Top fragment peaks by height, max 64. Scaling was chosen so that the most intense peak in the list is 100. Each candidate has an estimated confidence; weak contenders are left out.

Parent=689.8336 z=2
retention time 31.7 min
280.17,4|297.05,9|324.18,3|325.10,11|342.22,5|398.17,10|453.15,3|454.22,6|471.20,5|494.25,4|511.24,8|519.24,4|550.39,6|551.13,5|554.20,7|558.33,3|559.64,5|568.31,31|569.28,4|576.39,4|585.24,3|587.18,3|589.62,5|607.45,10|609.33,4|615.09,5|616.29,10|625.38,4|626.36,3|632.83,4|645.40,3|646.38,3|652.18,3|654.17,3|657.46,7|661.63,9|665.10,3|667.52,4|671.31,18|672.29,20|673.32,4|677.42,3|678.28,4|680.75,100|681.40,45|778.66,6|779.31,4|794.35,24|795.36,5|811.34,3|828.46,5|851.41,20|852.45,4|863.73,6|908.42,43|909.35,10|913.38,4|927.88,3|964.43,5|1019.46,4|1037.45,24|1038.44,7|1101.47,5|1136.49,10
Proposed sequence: QNVEGGPEGLHLE
Match probability: 0.99
Could also be: none close
Elemental formula: C58H91N17O22; Calculated monoisotopic mass: 1377.6525 Da; Explained intensity: 62%; Specificity: one end was not made by the enzyme; Order taken from the database: Q1-N2, P7-E8, H11-L12
Peak labels:
y3: 398.17
y4: 511.24
y5: 568.31
y7: 794.35
y8: 851.41
y9: 908.42
y10: 1037.45
y10(2+): 519.24
y11: 1136.49
b3: 342.22
b4: 471.20
b6: 585.24
b8: 811.34
b12(2+): 616.29
y10-18: 1019.46
b3-18: 324.18
b3-17: 325.10
b4-18: 453.15
b4-17: 454.22
b10-17: 964.43
b11-17: 1101.47
b12-18(2+): 607.45
parent-18(2+): 680.75
y5 iso1: 569.28
y7 iso1: 795.36
y8 iso1: 852.45
y9 iso1: 909.35
y10 iso1: 1038.44

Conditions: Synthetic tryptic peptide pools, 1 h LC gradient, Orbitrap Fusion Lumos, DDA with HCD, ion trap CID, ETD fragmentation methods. Sample conditions: run type: standard; material: synthetic tryptic peptide pool. Precursors were fragmented using CID. Low-resolution MS/MS; allow 0.5 m/z on fragment masses. The sample consists of synthetic peptides.